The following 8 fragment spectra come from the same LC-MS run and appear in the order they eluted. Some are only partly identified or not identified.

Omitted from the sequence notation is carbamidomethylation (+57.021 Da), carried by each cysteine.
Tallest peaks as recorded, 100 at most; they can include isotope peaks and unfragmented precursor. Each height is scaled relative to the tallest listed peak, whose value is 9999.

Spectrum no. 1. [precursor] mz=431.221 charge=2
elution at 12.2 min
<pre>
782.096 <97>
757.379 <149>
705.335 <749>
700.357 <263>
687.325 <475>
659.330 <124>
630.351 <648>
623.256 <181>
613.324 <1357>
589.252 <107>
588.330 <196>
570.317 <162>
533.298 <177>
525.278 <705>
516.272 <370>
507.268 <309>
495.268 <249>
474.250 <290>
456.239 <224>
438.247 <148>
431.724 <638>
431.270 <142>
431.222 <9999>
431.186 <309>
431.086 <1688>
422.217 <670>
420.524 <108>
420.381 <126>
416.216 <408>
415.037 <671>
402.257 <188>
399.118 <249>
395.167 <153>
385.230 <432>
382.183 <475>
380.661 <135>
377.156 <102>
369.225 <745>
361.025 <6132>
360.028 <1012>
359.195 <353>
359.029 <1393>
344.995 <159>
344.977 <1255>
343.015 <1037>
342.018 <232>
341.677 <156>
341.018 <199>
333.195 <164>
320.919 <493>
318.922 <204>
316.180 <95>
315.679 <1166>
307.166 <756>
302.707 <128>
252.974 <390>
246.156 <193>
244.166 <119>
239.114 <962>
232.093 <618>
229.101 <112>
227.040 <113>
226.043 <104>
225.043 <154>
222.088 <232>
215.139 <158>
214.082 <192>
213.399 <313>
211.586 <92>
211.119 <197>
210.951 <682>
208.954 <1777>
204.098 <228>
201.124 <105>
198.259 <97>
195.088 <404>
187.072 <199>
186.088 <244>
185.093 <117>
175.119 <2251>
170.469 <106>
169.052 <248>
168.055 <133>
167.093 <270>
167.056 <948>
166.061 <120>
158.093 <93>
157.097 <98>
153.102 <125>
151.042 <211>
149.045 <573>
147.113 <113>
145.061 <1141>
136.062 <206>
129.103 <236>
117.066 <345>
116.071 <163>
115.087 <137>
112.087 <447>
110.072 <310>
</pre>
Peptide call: SGSPMARR - 95%
PTMs: none | Cleavages seen: 5 of 7 | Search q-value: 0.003 | Measured neutral mass: 860.427 Da | Order not fixed by the main ion series: S1-G2, A6-R7
Assignments:
175.119 y1
402.257 y3
533.298 y4
630.351 y5
315.679 y5^2
359.195 y6^2
145.061 b2
232.093 b3
687.325 b7
158.093 y1-17
385.230 y3-17
516.272 y4-17
613.324 y5-17
307.166 y5-17^2
700.357 y6-17
757.379 y7-17
214.082 b3-18
117.066 a2
204.098 a3
659.330 a7
422.217 parent-18^2
431.222 parent^2
456.239 int(PMAR)
112.087 imm R-17
316.180 y5^2 M+1
431.724 parent^2 M+1

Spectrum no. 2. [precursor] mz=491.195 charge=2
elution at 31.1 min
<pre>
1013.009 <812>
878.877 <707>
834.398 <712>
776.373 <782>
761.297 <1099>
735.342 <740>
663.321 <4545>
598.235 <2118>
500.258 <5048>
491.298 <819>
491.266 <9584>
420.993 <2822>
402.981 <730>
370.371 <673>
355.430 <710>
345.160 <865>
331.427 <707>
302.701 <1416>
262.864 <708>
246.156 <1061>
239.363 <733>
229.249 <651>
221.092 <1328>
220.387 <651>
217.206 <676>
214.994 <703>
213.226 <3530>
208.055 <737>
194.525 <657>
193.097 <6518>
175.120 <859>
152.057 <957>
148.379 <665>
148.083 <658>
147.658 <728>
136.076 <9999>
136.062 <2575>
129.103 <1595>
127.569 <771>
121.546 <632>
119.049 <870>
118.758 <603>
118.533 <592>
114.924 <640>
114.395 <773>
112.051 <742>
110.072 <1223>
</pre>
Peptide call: GYYGQS[Phospho]AR - 99%
PTMs: phosphorylation on S6 | Cleavages seen: 4 of 7 | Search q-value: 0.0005 | Measured neutral mass: 980.375 Da | Order not fixed by the main ion series: G1-Y2, G4-S6
Assignments:
175.120 y1
246.156 y2
598.235 y5
761.297 y6
221.092 b2
500.258 y5-98
663.321 y6-98
193.097 a2
136.076 imm Y

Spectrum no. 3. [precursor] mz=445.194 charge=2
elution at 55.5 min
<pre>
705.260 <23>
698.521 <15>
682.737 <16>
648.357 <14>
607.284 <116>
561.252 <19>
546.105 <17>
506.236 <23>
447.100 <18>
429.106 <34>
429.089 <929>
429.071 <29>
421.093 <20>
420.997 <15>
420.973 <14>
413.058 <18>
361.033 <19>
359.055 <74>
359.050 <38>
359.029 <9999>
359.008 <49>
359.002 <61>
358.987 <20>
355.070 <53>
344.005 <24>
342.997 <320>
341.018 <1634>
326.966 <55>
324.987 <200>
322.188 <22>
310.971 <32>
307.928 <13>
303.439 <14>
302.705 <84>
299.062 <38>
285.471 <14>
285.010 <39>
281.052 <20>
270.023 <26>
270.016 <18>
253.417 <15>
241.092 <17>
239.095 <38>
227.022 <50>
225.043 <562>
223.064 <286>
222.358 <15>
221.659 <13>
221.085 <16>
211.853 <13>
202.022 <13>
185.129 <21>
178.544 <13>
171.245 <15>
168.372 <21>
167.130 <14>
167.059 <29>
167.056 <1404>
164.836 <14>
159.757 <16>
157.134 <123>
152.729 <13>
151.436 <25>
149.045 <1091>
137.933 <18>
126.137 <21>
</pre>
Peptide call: ALT[Phospho]DSFR - 50%; alternatively ALTDS[Phospho]FR - 10%
Localization is not certain.
Measured neutral mass: 888.373 Da
Assignments under the best match:
322.188 y2
705.260 y5
185.129 b2
506.236 y4-18
607.284 y5-98
157.134 a2

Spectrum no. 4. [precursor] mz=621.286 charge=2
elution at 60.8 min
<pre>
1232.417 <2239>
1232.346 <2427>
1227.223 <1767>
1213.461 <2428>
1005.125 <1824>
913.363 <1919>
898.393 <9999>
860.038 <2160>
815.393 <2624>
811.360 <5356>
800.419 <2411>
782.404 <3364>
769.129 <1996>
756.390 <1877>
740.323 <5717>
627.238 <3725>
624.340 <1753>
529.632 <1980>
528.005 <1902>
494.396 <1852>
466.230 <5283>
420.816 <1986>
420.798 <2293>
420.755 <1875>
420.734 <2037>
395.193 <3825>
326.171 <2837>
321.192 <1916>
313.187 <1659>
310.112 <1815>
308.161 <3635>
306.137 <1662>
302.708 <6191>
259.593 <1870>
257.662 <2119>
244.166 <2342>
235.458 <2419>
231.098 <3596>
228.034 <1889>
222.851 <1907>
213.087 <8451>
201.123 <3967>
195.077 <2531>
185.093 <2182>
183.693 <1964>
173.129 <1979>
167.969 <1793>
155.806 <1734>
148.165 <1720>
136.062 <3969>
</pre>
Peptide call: ETISAIDTS[Phospho]PK - 98%
PTMs: phosphorylation on S9 | Cleavages seen: 6 of 10 | Measured neutral mass: 1240.557 Da | Order not fixed by the main ion series: E1-T2, D7-S9, P10-K11
Assignments:
244.166 y2
627.238 y5
740.323 y6
811.360 y7
898.393 y8
231.098 b2
313.187 y3-98
800.419 y8-98
213.087 b2-18
326.171 b3-18

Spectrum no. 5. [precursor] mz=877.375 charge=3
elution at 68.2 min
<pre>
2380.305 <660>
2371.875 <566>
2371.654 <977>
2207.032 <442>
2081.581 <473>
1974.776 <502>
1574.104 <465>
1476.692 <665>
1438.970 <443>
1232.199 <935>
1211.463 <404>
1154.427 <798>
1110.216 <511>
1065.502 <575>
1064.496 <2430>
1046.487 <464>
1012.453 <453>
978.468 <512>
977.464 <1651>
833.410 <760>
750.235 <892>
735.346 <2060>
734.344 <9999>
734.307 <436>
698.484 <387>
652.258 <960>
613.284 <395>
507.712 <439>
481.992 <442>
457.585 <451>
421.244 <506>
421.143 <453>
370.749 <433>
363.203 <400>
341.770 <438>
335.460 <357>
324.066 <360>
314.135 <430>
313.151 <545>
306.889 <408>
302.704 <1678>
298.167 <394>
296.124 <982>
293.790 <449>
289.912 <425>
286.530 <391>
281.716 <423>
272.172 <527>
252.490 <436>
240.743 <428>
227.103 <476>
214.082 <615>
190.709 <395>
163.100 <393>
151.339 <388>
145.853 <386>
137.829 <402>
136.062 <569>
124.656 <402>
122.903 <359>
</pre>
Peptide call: S[Phospho]PSEESAPTTSPESVSGSVPSSGSSGR - 45%; alternatively SPS[Phospho]EESAPTTSPESVSGSVPSSGSSGR - 5%; alternatively SPSEES[Phospho]APTTSPESVSGSVPSSGSSGR - 5%
Localization is not certain.
Measured neutral mass: 2629.103 Da
Assignments under the best match:
734.344 y8
833.410 y9
977.464 y11
1064.496 y12
1476.692 y16
1154.427 b11
1046.487 y12-18
750.235 b7-18
227.103 int(PE)
296.124 int(PSE-18)
314.135 int(PSE)
613.284 int(PTTSPE)
735.346 y8 M+1
978.468 y11 M+1
1065.502 y12 M+1

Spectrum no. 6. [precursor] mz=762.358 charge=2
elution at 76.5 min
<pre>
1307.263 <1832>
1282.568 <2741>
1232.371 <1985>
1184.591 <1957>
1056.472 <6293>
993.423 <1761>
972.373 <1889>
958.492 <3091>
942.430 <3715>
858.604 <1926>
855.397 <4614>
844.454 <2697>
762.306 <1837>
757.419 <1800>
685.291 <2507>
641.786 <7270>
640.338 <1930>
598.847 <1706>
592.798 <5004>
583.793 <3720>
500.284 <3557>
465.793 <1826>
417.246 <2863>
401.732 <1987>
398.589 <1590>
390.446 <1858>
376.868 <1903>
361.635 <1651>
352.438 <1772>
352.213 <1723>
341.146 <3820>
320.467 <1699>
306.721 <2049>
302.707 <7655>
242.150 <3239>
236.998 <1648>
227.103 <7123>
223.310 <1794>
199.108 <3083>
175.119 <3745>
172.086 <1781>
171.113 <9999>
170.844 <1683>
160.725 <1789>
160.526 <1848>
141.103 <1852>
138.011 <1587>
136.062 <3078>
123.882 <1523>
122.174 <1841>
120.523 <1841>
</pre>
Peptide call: LGAPENSGIST[Phospho]LER - 75%; alternatively LGAPENSGIS[Phospho]TLER - 25%
Localization is not certain.
Measured neutral mass: 1522.701 Da
Assignments under the best match:
175.119 y1
417.246 y3
685.291 y5
855.397 y7
942.430 y8
1056.472 y9
1282.568 y11
641.786 y11^2
171.113 b2
242.150 b3
500.284 y4-98
757.419 y7-98
844.454 y8-98
958.492 y9-98
1184.591 y11-98
592.798 y11-98^2
199.108 int(PE-28)
227.103 int(PE)
341.146 int(PEN)

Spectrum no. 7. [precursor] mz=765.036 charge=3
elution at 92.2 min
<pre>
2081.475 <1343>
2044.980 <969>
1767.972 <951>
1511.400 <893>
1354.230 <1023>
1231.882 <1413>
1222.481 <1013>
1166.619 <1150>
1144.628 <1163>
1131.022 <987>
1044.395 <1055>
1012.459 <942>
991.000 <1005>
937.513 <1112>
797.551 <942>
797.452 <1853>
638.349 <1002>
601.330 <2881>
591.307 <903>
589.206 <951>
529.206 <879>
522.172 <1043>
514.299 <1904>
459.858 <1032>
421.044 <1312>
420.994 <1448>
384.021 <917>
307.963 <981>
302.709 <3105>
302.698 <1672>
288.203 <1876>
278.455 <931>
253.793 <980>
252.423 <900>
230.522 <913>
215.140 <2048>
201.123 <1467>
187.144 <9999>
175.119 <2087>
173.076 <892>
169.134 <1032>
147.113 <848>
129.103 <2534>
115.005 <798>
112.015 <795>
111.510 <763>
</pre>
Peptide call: TLSDVEDQKELAS[Phospho]PVSPELR - 90%
PTMs: phosphorylation on S13 | Cleavages seen: 6 of 19 | Measured neutral mass: 2292.086 Da | Order not fixed by the main ion series: T1-L2, S3-S13, P14-V15, P17-E18
Assignments:
175.119 y1
288.203 y2
514.299 y4
601.330 y5
797.452 y7
215.140 b2
937.513 y9-98
991.000 y18-98^2
187.144 a2

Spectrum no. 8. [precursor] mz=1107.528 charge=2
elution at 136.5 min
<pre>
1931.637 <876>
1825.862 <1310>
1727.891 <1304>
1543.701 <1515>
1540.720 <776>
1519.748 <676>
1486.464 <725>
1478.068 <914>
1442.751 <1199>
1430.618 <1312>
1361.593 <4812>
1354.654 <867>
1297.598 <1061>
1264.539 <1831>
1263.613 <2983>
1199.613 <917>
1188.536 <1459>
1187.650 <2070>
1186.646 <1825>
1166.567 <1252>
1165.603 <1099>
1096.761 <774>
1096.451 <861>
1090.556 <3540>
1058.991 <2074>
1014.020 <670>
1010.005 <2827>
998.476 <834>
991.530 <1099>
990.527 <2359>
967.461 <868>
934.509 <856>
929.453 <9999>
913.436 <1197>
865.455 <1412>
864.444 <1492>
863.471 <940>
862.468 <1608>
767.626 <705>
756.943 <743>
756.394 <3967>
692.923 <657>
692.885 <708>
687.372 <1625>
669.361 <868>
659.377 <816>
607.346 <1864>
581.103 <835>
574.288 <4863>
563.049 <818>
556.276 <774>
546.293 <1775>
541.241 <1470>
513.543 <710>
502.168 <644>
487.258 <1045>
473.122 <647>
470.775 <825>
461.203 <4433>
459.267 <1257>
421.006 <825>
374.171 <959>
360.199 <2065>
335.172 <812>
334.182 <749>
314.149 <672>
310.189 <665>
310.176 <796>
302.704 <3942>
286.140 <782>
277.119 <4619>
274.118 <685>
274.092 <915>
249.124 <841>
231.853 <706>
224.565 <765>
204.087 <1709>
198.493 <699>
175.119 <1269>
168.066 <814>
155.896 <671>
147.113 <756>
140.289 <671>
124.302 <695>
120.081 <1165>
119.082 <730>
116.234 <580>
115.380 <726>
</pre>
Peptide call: EFLPTSWS[Phospho]PVGAGPTPSLYK - 50%; alternatively EFLPTS[Phospho]WSPVGAGPTPSLYK - 20%; alternatively EFLPT[Phospho]SWSPVGAGPTPSLYK - 20%
Localization is not certain.
Measured neutral mass: 2213.041 Da
Assignments under the best match:
147.113 y1
310.176 y2
607.346 y5
862.468 y8
990.527 y10
1186.646 y12
277.119 b2
487.258 b4
249.124 a2
120.081 imm F
863.471 y8 M+1
991.530 y10 M+1
1187.650 y12 M+1

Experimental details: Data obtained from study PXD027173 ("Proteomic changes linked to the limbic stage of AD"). Source organism: Homo sapiens. Postmortem brain regions affected in the limbic stage of Alzheimer's disease (Braak III-IV) were compared with control brains by global proteomics, acetylation stoichiometry and phosphoproteomics. The regions are total hippocampus, CA1, entorhinal cortex and perirhinal cortex. Only 7 runs are deposited here, all from Alzheimer's disease tissue, mostly phosphoproteome runs. Conditions of this sample: material: brain tissue, CA1 field of hippocampus; clinical group: Alzheimer's disease (Braak stage III-IV); extract: Fe(III)-IMAC phosphopeptide enrichment. The proteins had been digested by trypsin. Instrument: Q Exactive HF; fragmentation: HCD.